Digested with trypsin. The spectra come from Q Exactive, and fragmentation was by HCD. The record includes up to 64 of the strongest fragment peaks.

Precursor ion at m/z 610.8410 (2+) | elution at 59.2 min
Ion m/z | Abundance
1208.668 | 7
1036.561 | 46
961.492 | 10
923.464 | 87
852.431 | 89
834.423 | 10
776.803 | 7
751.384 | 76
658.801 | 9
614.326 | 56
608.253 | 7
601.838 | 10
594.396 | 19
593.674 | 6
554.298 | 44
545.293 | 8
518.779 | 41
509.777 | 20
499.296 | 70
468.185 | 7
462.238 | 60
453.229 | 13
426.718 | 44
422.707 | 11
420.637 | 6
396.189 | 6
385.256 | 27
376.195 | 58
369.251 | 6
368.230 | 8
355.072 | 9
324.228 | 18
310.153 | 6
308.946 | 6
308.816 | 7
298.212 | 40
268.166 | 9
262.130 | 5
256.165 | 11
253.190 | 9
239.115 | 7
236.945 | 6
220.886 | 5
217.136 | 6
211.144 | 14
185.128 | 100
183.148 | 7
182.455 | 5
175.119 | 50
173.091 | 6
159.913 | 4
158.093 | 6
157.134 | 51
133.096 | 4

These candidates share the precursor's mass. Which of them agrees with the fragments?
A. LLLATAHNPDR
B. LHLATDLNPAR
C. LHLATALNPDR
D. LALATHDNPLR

D, LALATHDNPLR. b and y ions matched in the spectrum: 2 for A, 2 for B, 3 for C and 16 for D.

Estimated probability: 99%
Assignments:
y1: 175.119
y3: 385.256
y4: 499.296
y5: 614.326
y6: 751.384
y6++: 376.195
y7: 852.431
y7++: 426.718
y8: 923.464
y8++: 462.238
y9: 1036.561
y9++: 518.779
y10++: 554.298
b2: 185.128
b3: 298.212
b4: 369.251
y1-NH3: 158.093
y3-NH3: 368.230
y7-H2O: 834.423
y8-H2O++: 453.229
y9-H2O++: 509.777
y10-H2O++: 545.293
a2: 157.134
precursor-H2O++: 601.838
internal AT: 173.091
internal PL-CO: 183.148
internal PL: 211.144
internal TH: 239.115
internal ALA: 256.165
internal ATH: 310.153
internal THDN: 468.185